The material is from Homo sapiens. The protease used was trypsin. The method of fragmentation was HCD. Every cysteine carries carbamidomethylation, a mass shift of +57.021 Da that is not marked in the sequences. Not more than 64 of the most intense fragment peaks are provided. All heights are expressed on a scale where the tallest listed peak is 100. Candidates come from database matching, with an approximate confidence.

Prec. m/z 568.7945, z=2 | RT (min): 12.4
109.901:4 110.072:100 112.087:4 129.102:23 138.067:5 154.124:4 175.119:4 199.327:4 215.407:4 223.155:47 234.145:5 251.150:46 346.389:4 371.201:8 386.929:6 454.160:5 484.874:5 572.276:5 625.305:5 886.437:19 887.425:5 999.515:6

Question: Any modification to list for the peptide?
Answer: None to report.

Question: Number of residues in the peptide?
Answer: 10 residues long.

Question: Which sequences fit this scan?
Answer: {"HLTNVSNHSK": "99%"}

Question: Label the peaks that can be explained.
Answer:
m/z 234.15: y2
m/z 371.20: y3
m/z 572.28: y5
m/z 886.44: y8
m/z 999.52: y9
m/z 251.15: b2
m/z 129.10: y1-H2O
m/z 223.16: a2
m/z 110.07: imm(H)

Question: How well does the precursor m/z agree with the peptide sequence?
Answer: The theoretical value, m/z 568.7940, yields a relative error of +0.9 ppm.

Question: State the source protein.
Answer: Rho GTPase-activating protein 10 (ARHGAP10, A1A4S6), residues 516 to 525.

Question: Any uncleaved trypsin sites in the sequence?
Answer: No.

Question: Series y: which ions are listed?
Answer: y2, y3, y5, y8 and y9.